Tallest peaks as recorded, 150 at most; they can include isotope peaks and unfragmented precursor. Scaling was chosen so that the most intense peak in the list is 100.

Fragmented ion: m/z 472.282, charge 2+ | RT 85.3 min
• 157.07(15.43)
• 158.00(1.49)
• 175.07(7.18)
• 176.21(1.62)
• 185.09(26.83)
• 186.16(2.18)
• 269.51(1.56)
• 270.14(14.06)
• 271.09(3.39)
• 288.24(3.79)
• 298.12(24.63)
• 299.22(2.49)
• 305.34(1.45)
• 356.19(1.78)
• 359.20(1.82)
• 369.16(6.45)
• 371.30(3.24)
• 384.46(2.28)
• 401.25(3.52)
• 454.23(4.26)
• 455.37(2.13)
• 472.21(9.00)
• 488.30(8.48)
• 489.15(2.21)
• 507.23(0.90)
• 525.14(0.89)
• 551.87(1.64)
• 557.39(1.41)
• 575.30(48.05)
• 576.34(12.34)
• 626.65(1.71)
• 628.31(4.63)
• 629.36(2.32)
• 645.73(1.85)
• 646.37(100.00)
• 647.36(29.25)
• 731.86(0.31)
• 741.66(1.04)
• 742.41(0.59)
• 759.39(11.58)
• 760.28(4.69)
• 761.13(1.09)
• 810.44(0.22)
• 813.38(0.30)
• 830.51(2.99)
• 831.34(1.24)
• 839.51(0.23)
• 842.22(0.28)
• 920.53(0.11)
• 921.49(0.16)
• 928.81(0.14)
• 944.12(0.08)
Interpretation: (+42.01)-AAIASSLIR
Conf.: 95%
Chemical formula: C41H74N12O13
Monoisotopic mass: 942.5498 Da
Matched intensity: 84%
Order not shown by the fragments: none
Peak labels: [(157.07, "a2 or y1-H2O"), (175.07, "y1"), (185.09, "b2"), (270.14, "a3 or y2-H2O"), (298.12, "b3"), (369.16, "b4"), (371.30, "y7-H2O++"), (401.25, "y3"), (488.30, "y4"), (489.15, "y4 isotope"), (575.30, "y5"), (576.34, "y5 isotope"), (646.37, "y6"), (647.36, "y6 isotope"), (759.39, "y7"), (760.28, "y7 isotope"), (830.51, "y8"), (831.34, "y8 isotope")]

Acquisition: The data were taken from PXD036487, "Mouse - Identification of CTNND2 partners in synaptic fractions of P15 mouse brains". The analysed material came from Mus musculus. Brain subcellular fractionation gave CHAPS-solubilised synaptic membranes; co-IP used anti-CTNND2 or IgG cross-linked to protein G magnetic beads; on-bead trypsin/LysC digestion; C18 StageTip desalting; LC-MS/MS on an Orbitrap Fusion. The enzyme used for digestion was trypsin. Fragmentation by HCD; spectra measured on Orbitrap Fusion. Fragment masses are of low resolution, good to about 0.5 m/z.